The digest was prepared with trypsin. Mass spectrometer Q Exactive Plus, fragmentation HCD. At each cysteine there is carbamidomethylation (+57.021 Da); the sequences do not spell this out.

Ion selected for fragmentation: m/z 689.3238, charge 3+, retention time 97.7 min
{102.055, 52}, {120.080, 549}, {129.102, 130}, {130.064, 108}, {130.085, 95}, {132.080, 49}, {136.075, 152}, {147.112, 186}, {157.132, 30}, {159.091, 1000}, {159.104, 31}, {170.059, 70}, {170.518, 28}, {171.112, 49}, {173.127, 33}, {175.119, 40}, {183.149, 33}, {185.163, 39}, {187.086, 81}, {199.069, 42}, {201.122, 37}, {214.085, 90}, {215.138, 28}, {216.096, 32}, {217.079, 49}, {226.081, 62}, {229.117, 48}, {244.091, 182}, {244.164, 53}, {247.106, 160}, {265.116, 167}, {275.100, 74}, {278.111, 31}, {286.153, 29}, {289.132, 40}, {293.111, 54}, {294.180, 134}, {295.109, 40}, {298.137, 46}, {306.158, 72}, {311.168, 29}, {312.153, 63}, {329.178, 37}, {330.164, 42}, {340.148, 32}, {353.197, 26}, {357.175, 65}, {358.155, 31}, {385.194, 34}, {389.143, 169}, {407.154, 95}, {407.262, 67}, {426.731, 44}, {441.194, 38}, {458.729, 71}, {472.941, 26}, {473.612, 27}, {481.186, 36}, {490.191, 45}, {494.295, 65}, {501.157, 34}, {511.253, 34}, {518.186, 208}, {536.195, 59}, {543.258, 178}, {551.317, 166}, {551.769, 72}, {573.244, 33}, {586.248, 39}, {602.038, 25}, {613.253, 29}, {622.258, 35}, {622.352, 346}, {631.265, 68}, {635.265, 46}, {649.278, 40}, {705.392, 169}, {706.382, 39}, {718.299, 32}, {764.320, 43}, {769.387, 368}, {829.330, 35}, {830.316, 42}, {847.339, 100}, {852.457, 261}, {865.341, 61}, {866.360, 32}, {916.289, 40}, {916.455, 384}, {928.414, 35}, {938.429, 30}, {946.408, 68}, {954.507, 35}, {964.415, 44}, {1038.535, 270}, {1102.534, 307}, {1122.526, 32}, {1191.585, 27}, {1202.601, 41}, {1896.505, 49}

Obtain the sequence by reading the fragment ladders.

From precursor m/z 689.3238 and charge 3+, the neutral mass comes to 2064.950 Da.

Stepping through the y ions from the C-terminus, beginning from water plus a proton (19.018):
y1 147.112: +128.094 = K
y2 294.180: +147.068 = F
y3 407.262: +113.082 = L/I
y4 494.295: +87.033 = S
y5 551.317: +57.022 = G
y6 622.352: +71.035 = A
y7 769.387: +147.035 = M(+15.99)
y8 916.455: +147.068 = F
y9 1102.534: +186.079 = W
Step from the last y ion to MH+: 963.42 = unidentified residues

b ions read from the N-terminal end; the starting point is a proton (1.007):
b2 293.111: +292.104 = maybe E + Y; order not shown
b3 407.154: +114.043 = N
b4 536.195: +129.041 = E
b5 649.278: +113.083 = L/I
b 964.415: +315.137 = maybe E + W; order not shown

From these steps alone: <292.104>NEL<315.137>WFM(ox)AGSLFK. Each L may be isoleucine.

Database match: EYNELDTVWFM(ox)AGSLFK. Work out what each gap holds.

292.104: EY, 292.106 by calculation
315.137: DTV, 315.143 by calculation
The peptide's calculated mass is 2064.950 Da.

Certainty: confident, 99%
Assigned peaks:
102.06 → a1
120.08 → imm F
129.10 → y1-H2O
130.09 → y1-NH3
136.08 → imm Y
147.11 → y1
159.09 → imm W
173.13 → TV-CO internal
199.07 → DT-H2O internal
201.12 → TV internal
216.10 → AGS internal
217.08 → DT internal
226.08 → NE-H2O internal
229.12 → LD internal
244.09 → NE internal
265.12 → a2
275.10 → b2-H2O
278.11 → YN internal
286.15 → VW internal
293.11 → b2
294.18 → y2
295.11 → FM(ox) internal
312.15 → LDT-H2O internal
329.18 → AGSL internal
330.16 → LDT internal
353.20 → y7-CH4SO++
357.18 → NEL internal
385.19 → y7++
389.14 → b3-H2O
407.15 → b3
407.26 → y3
426.73 → y8-CH4SO++
458.73 → y8++
481.19 → WFM(ox) internal
494.30 → y4
518.19 → b4-H2O
536.20 → b4
543.26 → y9-NH3++
551.32 → y5
551.77 → y9++
622.35 → y6
631.27 → b5-H2O
649.28 → b5
705.39 → y7-CH4SO
769.39 → y7
847.34 → b7-H2O
852.46 → y8-CH4SO
916.46 → y8
946.41 → b8-H2O
964.42 → b8
1038.54 → y9-CH4SO
1102.53 → y9